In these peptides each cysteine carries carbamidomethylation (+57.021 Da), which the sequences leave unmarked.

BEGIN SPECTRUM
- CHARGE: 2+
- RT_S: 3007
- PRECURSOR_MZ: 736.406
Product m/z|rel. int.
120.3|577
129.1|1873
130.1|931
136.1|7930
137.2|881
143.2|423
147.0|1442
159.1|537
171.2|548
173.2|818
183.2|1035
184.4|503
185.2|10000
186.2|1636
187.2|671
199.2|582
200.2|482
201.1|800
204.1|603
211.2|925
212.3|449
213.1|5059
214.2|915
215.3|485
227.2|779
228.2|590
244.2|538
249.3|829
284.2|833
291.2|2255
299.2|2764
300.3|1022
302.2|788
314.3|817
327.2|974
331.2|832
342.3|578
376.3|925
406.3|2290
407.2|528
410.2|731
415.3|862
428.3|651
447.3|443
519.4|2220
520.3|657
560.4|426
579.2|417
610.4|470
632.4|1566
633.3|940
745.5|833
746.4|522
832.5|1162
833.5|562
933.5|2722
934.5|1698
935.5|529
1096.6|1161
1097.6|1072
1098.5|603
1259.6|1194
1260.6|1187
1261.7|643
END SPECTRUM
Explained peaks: 129.1 = y1-H2O | 136.1 = imm. Y | 147.0 = y1 | 185.2 = a2 | 204.1 = y2 | 213.1 = b2 | 291.2 = y3 | 376.3 = b3 | 406.3 = y4 | 407.2 = y4 iso1 | 519.4 = y5 | 520.3 = y5 iso1 | 632.4 = y6 | 745.5 = y7 | 746.4 = y7 iso1 | 832.5 = y8 | 833.5 = y8 iso1 | 933.5 = y9 | 934.5 = y9 iso1 | 1096.6 = y10 | 1259.6 = y11 | 1260.6 = y11 iso1
Best match: VIYYTSLLIDSGK
Reliability: 0.99
Next best: none close
Elemental formula: C69H110N14O21
Matched intensity: 60%
Cleavages seen: 11 of 12
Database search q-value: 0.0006
Neutral mass: 1470.797 Da
Order taken from the database: V1-I2

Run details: The sample is from Flavobacterium sp. 316. Sample conditions: strain: DSM2064 (UW101); treatment: phosphate deplete; dose: 50 µM KH2PO4; medium: Minimal A medium with glucose. Proteins were cut into peptides with trypsin. Acquisition was done on Orbitrap Fusion ETD. Fragment tolerance: 0.5 m/z.